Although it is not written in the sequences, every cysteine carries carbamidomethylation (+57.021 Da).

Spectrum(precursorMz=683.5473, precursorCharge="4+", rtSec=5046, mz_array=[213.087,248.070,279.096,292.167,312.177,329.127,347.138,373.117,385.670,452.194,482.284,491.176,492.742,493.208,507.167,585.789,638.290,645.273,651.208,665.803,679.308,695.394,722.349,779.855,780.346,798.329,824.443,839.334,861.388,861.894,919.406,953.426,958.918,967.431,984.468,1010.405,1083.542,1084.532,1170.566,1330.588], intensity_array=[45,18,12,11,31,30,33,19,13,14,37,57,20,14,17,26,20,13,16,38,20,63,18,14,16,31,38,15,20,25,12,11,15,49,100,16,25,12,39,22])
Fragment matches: 312.177: y2 +HR; 482.284: y4 +GL; 695.394: y6 +GK[Formyl]; 824.443: y7 +E; 984.468: y8 +C; 492.742: y8^2; 1083.542: y9 +V; 1170.566: y10 +S; 585.789: y10^2; 1330.588: y11 +C; 665.803: y11^2; 722.349: y12^2 +L; 779.855: y13^2 +D; 861.388: y14^2 +Y; 967.431: y16^2 +PD; 292.167: b2 +YK; 452.194: b3 +C; 638.290: b5 +SV; 798.329: b6 +C; 1010.405: b8 +PD; 958.918: y16-17^2; 213.087: int PD; 248.070: int CS; 279.096: int DY; 329.127: int CSV-18; 347.138: int CSV; 373.117: int CPD; 491.176: int PDYD; 507.167: int CSVC; 861.894: y14^2 M+1
Peptide call: YKCSVCPDYDLCSVCEGK[Formyl]GLHR
Assignment confidence: 90%
PTMs: formylation on K18
Molecular formula: C113H175N33O38S4
Monoisotopic mass: 2730.1659 Da
Share of listed intensity explained: 86%
Bonds covered: 15 of 21
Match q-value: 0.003
Protein match: Sequestosome-1 (SQSTM1, Q13501)
Taxon: Homo sapiens

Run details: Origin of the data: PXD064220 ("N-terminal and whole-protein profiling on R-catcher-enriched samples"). Sampled organism(s): Homo sapiens. The sample: material: cell line lysate, R-catcher-enriched proteins; treatment: R-catcher pull-down (N-terminal arginylation binder); extract: whole-protein tryptic digest, high-pH RPLC fractionated; fraction: high-pH fraction 04. Protease used: trypsin. Precursors were fragmented using HCD; instrument: Q Exactive.